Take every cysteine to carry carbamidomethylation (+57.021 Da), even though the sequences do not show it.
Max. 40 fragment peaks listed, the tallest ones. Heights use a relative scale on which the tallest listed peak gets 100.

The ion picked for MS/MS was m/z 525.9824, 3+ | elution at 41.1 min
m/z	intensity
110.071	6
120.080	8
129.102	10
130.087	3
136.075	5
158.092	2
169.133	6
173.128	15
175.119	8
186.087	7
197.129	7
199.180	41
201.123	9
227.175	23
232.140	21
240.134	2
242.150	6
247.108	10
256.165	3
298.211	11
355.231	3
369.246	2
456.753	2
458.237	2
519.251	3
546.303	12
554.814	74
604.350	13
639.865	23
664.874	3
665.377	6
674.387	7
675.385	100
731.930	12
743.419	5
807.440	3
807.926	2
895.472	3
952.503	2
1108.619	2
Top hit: LLAAVPVLGQRPEGR
Reliability: very high
Alternatives: nothing close
Modifications: none
Cleavages seen: 9 of 14
Organism: Amycolatopsis mediterranei
Residues the ladder does not order: P6-V7, L8-R11, P12-E13
Explained peaks:
158.092 y1-NH3
169.133 int(VP-CO)
175.119 y1
186.087 int(GQ)
197.129 int(VP)
199.180 a2
227.175 b2
232.140 y2
242.150 int(AAV)
256.165 int(LAA)
298.211 b3
355.231 int(LAAV)
369.246 b4
456.753 y8^2
458.237 y4
546.303 y10-NH3^2
554.814 y10^2
604.350 y11^2
639.865 y12^2
675.385 y13^2
731.930 y14^2
895.472 y8-NH3
1108.619 y10

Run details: The biological material was derived from Amycolatopsis mediterranei S699. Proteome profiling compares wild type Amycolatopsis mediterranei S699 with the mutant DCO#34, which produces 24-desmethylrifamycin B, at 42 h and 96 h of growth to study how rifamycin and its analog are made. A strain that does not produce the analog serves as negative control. Sample details: material: cells. Digest: trypsin. Acquired on Q Exactive.